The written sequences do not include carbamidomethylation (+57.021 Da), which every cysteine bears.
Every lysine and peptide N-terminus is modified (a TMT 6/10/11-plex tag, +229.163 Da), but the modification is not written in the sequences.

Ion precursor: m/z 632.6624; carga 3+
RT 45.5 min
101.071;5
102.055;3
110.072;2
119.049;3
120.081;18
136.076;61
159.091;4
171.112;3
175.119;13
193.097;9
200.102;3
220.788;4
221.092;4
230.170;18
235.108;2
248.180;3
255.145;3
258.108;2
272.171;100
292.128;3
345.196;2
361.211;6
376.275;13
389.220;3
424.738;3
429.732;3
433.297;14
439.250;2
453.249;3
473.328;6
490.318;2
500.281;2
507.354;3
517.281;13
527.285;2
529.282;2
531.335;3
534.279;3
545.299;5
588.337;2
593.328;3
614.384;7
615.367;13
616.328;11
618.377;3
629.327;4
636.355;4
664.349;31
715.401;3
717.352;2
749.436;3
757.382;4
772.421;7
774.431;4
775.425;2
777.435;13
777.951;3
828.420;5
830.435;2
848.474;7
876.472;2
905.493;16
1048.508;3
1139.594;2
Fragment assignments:
175.119,y1
272.171,y2
500.281,y4
629.327,y5
757.382,y6
828.420,y7
1048.508,y9
517.281,b3
664.349,b4
777.435,b5
848.474,b6
905.493,b7
1139.594,b9
255.145,y2-NH3
636.355,a4
749.436,a5
193.097,int GY-CO
200.102,int AQ
221.092,int GY
235.108,int YA
258.108,int QE
292.128,int AGY
389.220,int FIAG
101.071,Imm-Q
102.055,Imm-E
120.081,Imm-F
136.076,Imm-Y
230.170,whole tag
ID: ASEFIAGYAQELDPR, secure, 99%
PTMs: only the fixed ones
Monoisotopic mass: 1894.9628 Da
Explained intensity: 69%
Bond coverage: 11 of 14
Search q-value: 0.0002
Protein: 1,4-dihydroxy-6-naphtoate synthase (mqnD, A0ABX6NHB3)
Species: Oceanidesulfovibrio marinus
Precursor neutral mass: 1894.965 Da
Order not shown by the fragments: A1-E3, L12-D13

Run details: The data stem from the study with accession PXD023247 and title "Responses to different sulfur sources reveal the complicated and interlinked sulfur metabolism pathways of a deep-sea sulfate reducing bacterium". The sample analysed here came from Oceanidesulfovibrio marinus. Sample conditions: run type: fraction series; strain: CS1; material: cells. The proteins were cleaved with trypsin. Instrument: Q Exactive Plus, HCD.